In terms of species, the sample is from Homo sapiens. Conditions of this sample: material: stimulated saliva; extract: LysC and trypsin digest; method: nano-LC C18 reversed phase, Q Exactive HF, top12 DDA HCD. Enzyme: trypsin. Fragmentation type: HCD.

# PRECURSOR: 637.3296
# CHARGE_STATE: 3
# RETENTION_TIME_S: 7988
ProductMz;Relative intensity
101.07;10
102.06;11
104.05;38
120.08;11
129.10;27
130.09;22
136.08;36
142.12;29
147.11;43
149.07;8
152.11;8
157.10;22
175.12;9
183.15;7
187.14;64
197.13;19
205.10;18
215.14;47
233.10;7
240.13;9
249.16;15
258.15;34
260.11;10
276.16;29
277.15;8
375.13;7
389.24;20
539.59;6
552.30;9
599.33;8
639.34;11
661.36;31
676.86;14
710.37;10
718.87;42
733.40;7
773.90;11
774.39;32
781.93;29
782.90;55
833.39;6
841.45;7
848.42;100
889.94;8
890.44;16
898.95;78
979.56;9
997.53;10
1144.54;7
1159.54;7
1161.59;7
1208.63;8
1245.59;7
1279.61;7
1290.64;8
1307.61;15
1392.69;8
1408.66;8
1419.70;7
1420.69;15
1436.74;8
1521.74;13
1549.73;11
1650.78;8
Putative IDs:
* ITMQN[+0.9840]LNDRLASYLEK: 99%
Calculated monoisotopic mass: 1908.9615 Da
Mass error: +2.9 ppm
Bond coverage: 13 of 15
Precursor neutral mass: 1908.967 Da
Residues the ladder does not order: N7-D8, R9-L10
Ions assigned:
  848.42 y14^2
  898.95 y15^2
  187.14 a2
  782.90 y13^2
  215.14 b2
  147.11 y1
  718.87 y12^2
  104.05 Imm-M
  136.08 Imm-Y
  258.15 y2-H2O
  774.39 y13-NH3^2
  661.36 y11^2
  276.16 y2
  129.10 y1-H2O
  130.09 y1-NH3
  389.24 y3
  197.13 b2-H2O
  205.10 int. TM-CO
  890.44 y15-NH3^2
  249.16 int. YL-CO
  1521.74 b13
  102.06 Imm-E
  773.90 y13-H2O^2
  639.34 y5
  101.07 Imm-Q
  710.37 y6
  260.11 int. MQ
  979.56 y8
  552.30 y4
  1436.74 y12
  1208.63 y10
  277.15 int. YL
  889.94 y15-H2O^2
  375.13 int. MQN[+0.9840]
  233.10 int. TM